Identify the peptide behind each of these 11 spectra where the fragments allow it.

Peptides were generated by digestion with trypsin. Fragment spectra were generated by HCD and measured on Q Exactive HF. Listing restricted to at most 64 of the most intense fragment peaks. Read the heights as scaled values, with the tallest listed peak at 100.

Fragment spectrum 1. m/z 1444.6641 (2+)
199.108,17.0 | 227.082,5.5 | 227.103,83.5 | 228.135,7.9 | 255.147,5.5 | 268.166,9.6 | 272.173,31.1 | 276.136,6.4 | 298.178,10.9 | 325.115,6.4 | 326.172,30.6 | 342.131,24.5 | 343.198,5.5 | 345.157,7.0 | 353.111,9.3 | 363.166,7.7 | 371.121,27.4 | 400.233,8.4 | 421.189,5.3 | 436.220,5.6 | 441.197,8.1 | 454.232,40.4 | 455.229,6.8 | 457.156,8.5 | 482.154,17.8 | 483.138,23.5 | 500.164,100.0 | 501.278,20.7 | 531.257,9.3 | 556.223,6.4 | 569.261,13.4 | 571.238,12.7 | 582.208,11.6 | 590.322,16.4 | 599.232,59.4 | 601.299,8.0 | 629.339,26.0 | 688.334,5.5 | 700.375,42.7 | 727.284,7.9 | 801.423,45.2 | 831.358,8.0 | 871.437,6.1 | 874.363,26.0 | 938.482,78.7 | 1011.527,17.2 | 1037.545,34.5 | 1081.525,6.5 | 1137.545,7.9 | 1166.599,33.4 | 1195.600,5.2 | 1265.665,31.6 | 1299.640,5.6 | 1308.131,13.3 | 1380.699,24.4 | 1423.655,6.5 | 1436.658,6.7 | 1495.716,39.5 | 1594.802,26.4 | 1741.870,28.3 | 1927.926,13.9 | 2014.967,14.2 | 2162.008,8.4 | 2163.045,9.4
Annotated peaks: 272.173 (y2), 400.233 (y3), 501.278 (y4), 629.339 (y5), 700.375 (y6), 801.423 (y7), 938.482 (y8), 1037.545 (y9), 1166.599 (y10), 1265.665 (y11), 1380.699 (y12), 1495.716 (y13), 1594.802 (y14), 1741.870 (y15), 871.437 (y15(2+)), 1927.926 (y16), 2014.967 (y17), 2162.008 (y18), 1081.525 (y18(2+)), 1308.131 (y22(2+)), 371.121 (b3), 500.164 (b4), 599.232 (b5), 727.284 (b6), 874.363 (b7), 255.147 (y2-NH3), 1299.640 (y22-NH3(2+)), 353.111 (b3-H2O), 482.154 (b4-H2O), 571.238 (a5), 199.108 (internal PE-CO), 227.103 (internal PE), 228.135 (internal VQ), 276.136 (internal QF), 326.172 (internal PEV), 342.131 (internal DPE), 345.157 (internal QFS-H2O), 363.166 (internal QFS), 421.189 (internal FSW), 441.197 (internal DPEV), 454.232 (internal PEVQ), 455.229 (internal QTQP), 601.299 (internal PEVQF), 688.334 (internal PEVQFS)
Sequences that fit:
  [Carbamyl]-DDPEVQFSWFVDDVEVHTAQTQPR	fairly confident, 85%

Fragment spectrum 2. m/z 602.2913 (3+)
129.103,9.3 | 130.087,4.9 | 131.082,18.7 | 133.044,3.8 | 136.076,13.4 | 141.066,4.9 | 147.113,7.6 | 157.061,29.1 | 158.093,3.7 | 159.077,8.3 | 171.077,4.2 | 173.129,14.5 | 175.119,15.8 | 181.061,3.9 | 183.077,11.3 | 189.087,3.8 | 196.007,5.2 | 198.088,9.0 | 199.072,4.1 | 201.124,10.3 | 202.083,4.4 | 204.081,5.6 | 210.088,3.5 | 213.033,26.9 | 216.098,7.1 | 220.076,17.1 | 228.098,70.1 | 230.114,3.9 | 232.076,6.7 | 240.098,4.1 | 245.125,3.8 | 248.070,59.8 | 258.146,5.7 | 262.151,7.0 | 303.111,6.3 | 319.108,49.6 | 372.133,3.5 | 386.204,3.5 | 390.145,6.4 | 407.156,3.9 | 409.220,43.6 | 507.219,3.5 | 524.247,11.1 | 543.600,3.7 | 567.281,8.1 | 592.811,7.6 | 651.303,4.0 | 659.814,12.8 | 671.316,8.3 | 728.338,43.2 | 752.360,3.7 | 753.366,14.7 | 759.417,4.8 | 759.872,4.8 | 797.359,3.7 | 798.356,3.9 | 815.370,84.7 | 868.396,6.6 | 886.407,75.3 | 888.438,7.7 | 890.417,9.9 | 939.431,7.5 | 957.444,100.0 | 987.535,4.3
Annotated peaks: 147.113 (y1), 567.281 (y4), 890.417 (y6), 659.814 (y10(2+)), 759.872 (y12(2+)), 159.077 (b2), 129.103 (y1-H2O), 130.087 (y1-NH3), 258.146 (y2-H2O), 386.204 (y3-H2O), 651.303 (y10-NH3(2+)), 141.066 (b2-H2O), 131.082 (a2), 136.076 (immonium Y)
Sequences that fit:
  ASQSISNNLHWYQQ[Deamidated]K	tentative, 55%
  ASQSISNNLHWYQ[Deamidated]QK	doubtful, 35%

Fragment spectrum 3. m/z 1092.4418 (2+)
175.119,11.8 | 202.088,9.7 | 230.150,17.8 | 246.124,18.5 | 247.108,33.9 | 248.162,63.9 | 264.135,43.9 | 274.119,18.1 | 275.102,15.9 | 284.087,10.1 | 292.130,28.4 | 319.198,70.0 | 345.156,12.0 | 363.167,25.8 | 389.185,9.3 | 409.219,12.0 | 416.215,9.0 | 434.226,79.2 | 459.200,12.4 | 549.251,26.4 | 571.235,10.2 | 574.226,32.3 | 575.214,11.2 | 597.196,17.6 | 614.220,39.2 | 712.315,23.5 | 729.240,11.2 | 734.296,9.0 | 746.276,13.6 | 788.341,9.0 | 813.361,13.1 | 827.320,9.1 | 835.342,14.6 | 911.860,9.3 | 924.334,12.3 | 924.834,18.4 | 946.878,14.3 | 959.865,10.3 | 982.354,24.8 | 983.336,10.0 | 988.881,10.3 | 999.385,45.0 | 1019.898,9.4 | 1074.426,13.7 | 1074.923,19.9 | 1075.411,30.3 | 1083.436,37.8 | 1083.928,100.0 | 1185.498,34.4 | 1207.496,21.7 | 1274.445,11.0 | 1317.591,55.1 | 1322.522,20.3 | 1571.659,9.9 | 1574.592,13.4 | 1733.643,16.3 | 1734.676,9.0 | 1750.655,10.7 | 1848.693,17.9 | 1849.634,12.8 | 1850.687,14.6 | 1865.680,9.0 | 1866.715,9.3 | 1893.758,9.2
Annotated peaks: 248.162 (y2), 319.198 (y3), 434.226 (y4), 549.251 (y5), 712.315 (y6), 813.361 (y7), 1185.498 (y10), 1322.522 (y11), 946.878 (y17(2+)), 292.130 (b2), 363.167 (b3), 999.385 (b9), 1750.655 (b15), 1865.680 (b16), 230.150 (y2-H2O), 416.215 (y4-H2O), 1019.898 (y18-NH3(2+)), 274.119 (b2-H2O), 275.102 (b2-NH3), 345.156 (b3-H2O), 459.200 (b4-H2O), 574.226 (b5-H2O), 575.214 (b5-NH3), 746.276 (b7-NH3), 982.354 (b9-NH3), 1733.643 (b15-NH3), 264.135 (a2), 1083.436 (parent-H2O(2+)), 1083.928 (parent-NH3(2+))
Sequences that fit:
  QYANDNGVDGEWTYDDATK with a sodium ion in place of a proton (+21.982 Da) (unlocalised)	fairly confident, 90%

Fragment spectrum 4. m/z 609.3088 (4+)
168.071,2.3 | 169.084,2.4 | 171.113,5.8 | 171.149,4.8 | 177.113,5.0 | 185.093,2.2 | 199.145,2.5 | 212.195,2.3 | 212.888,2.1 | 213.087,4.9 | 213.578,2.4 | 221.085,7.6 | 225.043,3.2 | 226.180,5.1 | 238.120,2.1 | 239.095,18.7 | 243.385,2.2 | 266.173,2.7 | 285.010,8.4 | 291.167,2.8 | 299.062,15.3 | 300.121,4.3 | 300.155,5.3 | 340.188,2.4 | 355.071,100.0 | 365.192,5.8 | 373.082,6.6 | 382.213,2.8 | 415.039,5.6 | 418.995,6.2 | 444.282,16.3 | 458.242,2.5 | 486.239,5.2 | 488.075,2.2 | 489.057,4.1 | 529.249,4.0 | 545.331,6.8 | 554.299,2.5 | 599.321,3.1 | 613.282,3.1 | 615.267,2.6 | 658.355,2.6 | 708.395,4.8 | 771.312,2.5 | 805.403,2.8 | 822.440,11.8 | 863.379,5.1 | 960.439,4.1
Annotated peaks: 444.282 (y4), 545.331 (y5), 708.395 (y6), 822.440 (y7), 171.113 (b2), 300.155 (b3), 486.239 (b4), 599.321 (b5), 458.242 (a4)
Sequences that fit:
  GLEWIGEIDPNSSTINYTPSLK	tentative, 45%
  GLEWIGEINPDSSTINYTPSLK	tentative, 40%

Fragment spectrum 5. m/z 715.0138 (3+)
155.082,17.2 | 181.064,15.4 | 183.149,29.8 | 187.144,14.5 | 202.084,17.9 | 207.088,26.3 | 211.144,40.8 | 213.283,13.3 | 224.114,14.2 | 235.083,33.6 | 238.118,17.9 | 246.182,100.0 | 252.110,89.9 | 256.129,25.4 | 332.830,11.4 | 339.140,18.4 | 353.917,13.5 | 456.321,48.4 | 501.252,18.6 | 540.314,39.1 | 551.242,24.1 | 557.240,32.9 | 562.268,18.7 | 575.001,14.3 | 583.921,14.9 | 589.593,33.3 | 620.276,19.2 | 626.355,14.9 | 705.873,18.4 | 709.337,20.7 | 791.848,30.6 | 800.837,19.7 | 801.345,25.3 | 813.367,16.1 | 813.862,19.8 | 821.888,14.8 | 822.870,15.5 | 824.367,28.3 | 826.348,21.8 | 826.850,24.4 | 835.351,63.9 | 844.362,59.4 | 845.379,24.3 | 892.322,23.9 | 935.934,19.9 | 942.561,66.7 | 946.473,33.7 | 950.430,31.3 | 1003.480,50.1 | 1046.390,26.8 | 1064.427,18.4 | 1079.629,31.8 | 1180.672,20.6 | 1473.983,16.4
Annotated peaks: 246.182 (y2), 456.321 (y4), 942.561 (y9), 1079.629 (y10), 540.314 (y10(2+)), 1180.672 (y11), 626.355 (y12(2+)), 946.473 (y17(2+)), 1003.480 (y18(2+)), 252.110 (b2), 339.140 (b3), 892.322 (b7), 1064.427 (b9), 800.837 (b14(2+)), 844.362 (b15(2+)), 235.083 (b2-NH3), 1046.390 (b9-H2O), 791.848 (b14-H2O(2+)), 835.351 (b15-H2O(2+)), 224.114 (a2), 709.337 (parent-NH3(3+)), 183.149 (internal PI-CO), 202.084 (internal NS), 211.144 (internal PI), 801.345 (b14(2+)+i)
Sequences that fit:
  HNSYTC[Carbamidomethyl]EATHKTS[Dehydrated]TSPIVK	doubtful, 30%
  HNSYTC[Carbamidomethyl]EATHKTST[Dehydrated]SPIVK	doubtful, 20%
  HNSYTC[Carbamidomethyl]EATHKT[Dehydrated]STSPIVK	doubtful, 20%
  HNSYTC[Carbamidomethyl]EATHKTSTS[Dehydrated]PIVK	doubtful, 20%

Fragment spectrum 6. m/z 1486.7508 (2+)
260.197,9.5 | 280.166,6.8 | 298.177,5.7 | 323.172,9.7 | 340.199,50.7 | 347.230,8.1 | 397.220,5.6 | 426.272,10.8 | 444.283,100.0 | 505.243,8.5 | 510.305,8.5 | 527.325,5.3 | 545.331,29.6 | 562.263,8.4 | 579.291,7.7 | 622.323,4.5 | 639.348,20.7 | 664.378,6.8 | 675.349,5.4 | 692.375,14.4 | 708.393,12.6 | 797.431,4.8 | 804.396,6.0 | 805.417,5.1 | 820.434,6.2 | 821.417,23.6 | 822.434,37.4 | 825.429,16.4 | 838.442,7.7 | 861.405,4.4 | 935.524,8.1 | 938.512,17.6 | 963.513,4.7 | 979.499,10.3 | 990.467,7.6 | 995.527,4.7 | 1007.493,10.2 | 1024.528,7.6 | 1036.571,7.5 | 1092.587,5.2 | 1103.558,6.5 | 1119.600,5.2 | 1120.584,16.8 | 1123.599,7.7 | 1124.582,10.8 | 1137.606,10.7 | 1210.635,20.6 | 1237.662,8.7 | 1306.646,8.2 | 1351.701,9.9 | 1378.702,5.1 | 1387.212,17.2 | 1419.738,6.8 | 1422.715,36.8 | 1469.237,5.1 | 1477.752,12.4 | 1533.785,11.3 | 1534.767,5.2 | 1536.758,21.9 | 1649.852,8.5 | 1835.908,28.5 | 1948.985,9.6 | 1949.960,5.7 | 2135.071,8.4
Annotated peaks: 260.197 (y2), 347.230 (y3), 444.283 (y4), 545.331 (y5), 708.393 (y6), 822.434 (y7), 935.524 (y8), 1036.571 (y9), 1123.599 (y10), 1210.635 (y11), 1422.715 (y13), 1536.758 (y14), 1649.852 (y15), 825.429 (y15(2+)), 1835.908 (y17), 1948.985 (y18), 2135.071 (y19), 1387.212 (y25(2+)), 838.442 (b8), 1024.528 (b9), 1137.606 (b10), 426.272 (y4-H2O), 527.325 (y5-H2O), 805.417 (y7-NH3), 1378.702 (y25-NH3(2+)), 579.291 (b6-NH3), 692.375 (b7-NH3), 820.434 (b8-H2O), 821.417 (b8-NH3), 1007.493 (b9-NH3), 1119.600 (b10-H2O), 1120.584 (b10-NH3), 1306.646 (b12-NH3), 1419.738 (b13-NH3), 1533.785 (b14-NH3), 1477.752 (parent-H2O(2+)), 280.166 (internal PSL-H2O), 298.177 (internal PSL), 340.199 (internal PGK[Carbamidomethyl]), 397.220 (internal PGK[Carbamidomethyl]G), 510.305 (internal PGK[Carbamidomethyl]GL), 639.348 (internal PGK[Carbamidomethyl]GLE)
Sequences that fit:
  QAPGK[Carbamidomethyl]GLEWIGEINPDSSTINYTPSLK	leaning, 70%

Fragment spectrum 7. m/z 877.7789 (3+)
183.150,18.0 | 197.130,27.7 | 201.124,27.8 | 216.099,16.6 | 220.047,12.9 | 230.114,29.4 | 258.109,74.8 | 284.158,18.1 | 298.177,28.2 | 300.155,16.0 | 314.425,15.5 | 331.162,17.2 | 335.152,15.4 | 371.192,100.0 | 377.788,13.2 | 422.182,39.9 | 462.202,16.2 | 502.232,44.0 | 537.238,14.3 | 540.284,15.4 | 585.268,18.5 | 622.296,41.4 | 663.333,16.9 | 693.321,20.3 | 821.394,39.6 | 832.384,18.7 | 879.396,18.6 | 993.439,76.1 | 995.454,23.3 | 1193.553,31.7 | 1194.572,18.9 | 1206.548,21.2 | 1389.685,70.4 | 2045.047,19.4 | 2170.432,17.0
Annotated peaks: 335.152 (y2), 422.182 (y3), 622.296 (y5), 821.394 (y7), 993.439 (y9), 1193.553 (y11), 1389.685 (y13), 258.109 (b2), 371.192 (b3), 502.232 (b4), 832.384 (b7), 585.268 (b5-H2O), 230.114 (a2), 197.130 (internal PV), 201.124 (internal LS), 284.158 (internal PVS), 298.177 (internal PLS), 331.162 (internal TQT), 462.202 (internal MTQT)
Sequences that fit:
  [Carbamyl]-DVLMTQTPLSLPVSLGDQASISC[Carbamidomethyl]R	fairly confident, 90%

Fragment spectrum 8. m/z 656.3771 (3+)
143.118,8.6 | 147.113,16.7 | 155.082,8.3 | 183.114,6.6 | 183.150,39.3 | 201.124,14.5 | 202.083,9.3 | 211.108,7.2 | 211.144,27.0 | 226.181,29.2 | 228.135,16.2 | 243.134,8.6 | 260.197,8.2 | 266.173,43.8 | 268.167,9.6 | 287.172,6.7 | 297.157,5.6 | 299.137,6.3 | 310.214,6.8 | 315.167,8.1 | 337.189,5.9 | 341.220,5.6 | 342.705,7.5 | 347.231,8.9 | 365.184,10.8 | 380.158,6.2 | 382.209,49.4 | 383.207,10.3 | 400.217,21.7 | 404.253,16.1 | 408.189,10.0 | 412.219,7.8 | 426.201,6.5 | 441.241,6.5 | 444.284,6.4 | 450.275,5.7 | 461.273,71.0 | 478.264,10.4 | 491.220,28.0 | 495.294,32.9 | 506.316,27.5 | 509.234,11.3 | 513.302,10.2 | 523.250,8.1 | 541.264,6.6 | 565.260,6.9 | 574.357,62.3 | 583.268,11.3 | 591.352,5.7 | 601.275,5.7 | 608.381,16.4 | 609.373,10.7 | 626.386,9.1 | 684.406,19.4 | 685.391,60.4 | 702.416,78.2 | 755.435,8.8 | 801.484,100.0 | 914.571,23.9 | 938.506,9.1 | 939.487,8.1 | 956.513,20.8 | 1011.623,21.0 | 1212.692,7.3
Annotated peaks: 147.113 (y1), 260.197 (y2), 347.231 (y3), 404.253 (y4), 461.273 (y5), 574.357 (y6), 702.416 (y7), 801.484 (y8), 914.571 (y9), 1011.623 (y10), 506.316 (y10(2+)), 1212.692 (y13), 400.217 (b3), 513.302 (b4), 626.386 (b5), 755.435 (b6), 956.513 (b9), 684.406 (y7-H2O), 685.391 (y7-NH3), 342.705 (y7-H2O(2+)), 211.108 (b2-H2O), 382.209 (b3-H2O), 495.294 (b4-H2O), 608.381 (b5-H2O), 441.241 (b8-H2O(2+)), 938.506 (b9-H2O), 939.487 (b9-NH3), 201.124 (a2), 155.082 (internal GP), 183.150 (internal PL-CO), 202.083 (internal SGG), 211.144 (internal PL), 228.135 (internal VQ), 243.134 (internal LE), 268.167 (internal GPL), 299.137 (internal SGGP), 310.214 (internal PLV), 315.167 (internal LGGS), 341.220 (internal LVQ)
Sequences that fit:
  EVK[Carbamyl]LLESGGPLVQLGGSLK	fairly confident, 90%

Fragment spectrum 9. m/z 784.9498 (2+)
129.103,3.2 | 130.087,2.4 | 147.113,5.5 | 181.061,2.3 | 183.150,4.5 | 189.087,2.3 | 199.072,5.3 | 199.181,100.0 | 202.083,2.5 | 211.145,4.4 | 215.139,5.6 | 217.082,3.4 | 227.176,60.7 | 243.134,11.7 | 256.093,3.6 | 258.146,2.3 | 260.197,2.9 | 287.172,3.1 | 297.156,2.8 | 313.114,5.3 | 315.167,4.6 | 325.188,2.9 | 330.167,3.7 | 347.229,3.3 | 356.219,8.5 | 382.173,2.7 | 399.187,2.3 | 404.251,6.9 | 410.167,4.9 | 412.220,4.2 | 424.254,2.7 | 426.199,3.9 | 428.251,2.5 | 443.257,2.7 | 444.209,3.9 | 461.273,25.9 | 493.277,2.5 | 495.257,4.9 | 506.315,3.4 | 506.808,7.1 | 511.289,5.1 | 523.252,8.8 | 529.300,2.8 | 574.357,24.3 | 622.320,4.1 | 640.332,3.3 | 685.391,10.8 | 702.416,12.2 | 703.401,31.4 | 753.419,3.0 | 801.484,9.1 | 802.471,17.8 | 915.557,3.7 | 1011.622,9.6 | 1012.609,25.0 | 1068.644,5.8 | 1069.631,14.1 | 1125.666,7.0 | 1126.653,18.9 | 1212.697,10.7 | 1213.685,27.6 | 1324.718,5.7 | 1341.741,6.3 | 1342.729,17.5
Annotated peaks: 147.113 (y1), 260.197 (y2), 347.229 (y3), 404.251 (y4), 461.273 (y5), 574.357 (y6), 703.401 (y7), 802.471 (y8), 915.557 (y9), 1012.609 (y10), 506.808 (y10(2+)), 1069.631 (y11), 1126.653 (y12), 1213.685 (y13), 1342.729 (y14), 227.176 (b2), 356.219 (b3), 443.257 (b4), 129.103 (y1-H2O), 130.087 (y1-NH3), 685.391 (y7-H2O), 1324.718 (y14-H2O), 199.181 (a2), 183.150 (internal PL-CO), 189.087 (internal ES-CO), 199.072 (internal ES-H2O), 202.083 (internal SGG), 211.145 (internal PL), 215.139 (internal LE-CO), 217.082 (internal ES), 243.134 (internal LE), 258.146 (internal GSL), 315.167 (internal LGGS), 325.188 (internal GGPL), 330.167 (internal LES)
Sequences that fit:
  LLESGGPLVQ[Deamidated]LGGSLK	fairly confident, 95%

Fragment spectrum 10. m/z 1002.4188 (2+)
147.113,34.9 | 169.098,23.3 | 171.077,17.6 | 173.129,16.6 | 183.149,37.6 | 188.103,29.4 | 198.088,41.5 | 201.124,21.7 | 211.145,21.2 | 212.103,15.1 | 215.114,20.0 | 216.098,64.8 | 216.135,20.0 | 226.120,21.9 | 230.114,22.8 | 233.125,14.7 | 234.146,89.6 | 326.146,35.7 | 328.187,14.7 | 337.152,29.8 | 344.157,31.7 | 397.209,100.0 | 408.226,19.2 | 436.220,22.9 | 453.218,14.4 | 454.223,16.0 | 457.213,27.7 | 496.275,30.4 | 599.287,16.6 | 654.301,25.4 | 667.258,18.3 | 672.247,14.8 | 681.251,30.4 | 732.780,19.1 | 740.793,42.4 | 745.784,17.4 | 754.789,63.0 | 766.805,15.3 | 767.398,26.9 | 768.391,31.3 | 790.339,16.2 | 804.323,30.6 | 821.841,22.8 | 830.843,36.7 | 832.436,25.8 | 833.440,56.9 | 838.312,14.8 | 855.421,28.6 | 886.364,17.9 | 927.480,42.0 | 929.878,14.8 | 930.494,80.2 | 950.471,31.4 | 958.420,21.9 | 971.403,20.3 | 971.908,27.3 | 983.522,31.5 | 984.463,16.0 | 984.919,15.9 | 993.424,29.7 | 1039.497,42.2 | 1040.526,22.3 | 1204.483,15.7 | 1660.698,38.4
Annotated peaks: 147.113 (y1), 234.146 (y2), 397.209 (y3), 496.275 (y4), 950.471 (y8), 1204.483 (y10), 1660.698 (y14), 830.843 (y14(2+)), 216.098 (b2), 344.157 (b3), 216.135 (y2-H2O), 821.841 (y14-H2O(2+)), 886.364 (y15-NH3(2+)), 198.088 (b2-H2O), 326.146 (b3-H2O), 188.103 (a2), 993.424 (parent-H2O(2+)), 457.213 (internal PIMD)
Sequences that fit:
  NTQPIMDTDGSYFVYSK plus a calcium ion in place of two protons (+37.947 Da), site not determined	fairly confident, 90%

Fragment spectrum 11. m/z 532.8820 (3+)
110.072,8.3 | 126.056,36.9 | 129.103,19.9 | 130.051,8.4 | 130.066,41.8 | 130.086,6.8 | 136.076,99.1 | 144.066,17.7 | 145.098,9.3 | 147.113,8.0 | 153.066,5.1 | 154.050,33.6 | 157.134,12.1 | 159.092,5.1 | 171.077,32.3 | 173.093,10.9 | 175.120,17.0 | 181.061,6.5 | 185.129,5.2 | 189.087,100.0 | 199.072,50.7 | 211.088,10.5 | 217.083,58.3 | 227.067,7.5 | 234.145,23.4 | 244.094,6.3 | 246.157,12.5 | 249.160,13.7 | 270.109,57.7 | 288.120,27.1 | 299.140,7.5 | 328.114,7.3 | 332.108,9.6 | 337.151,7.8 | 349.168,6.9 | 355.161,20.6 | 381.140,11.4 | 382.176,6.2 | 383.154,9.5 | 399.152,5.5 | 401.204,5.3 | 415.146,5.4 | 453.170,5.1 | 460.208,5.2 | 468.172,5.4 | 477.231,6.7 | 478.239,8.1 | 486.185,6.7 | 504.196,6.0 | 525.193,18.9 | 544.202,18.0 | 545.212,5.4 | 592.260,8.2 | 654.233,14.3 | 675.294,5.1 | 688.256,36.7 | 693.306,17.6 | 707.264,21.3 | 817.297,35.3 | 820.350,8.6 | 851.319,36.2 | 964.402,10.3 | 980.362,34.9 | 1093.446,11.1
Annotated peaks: 175.120 (y1), 246.157 (y2), 654.233 (y3), 817.297 (y4), 980.362 (y5), 1093.446 (y6), 217.083 (b2), 332.108 (b3), 504.196 (b5), 199.072 (b2-H2O), 415.146 (b4-H2O), 486.185 (b5-H2O), 189.087 (a2), 270.109 (internal DTA-H2O), 288.120 (internal DTA), 401.204 (internal DTAL), 136.076 (immonium Y)
Sequences that fit:
  SEDTALYYC[Glutathione]AR	tentative, 45%
  SEDTAIYYC[Glutathione]AR	tentative, 45%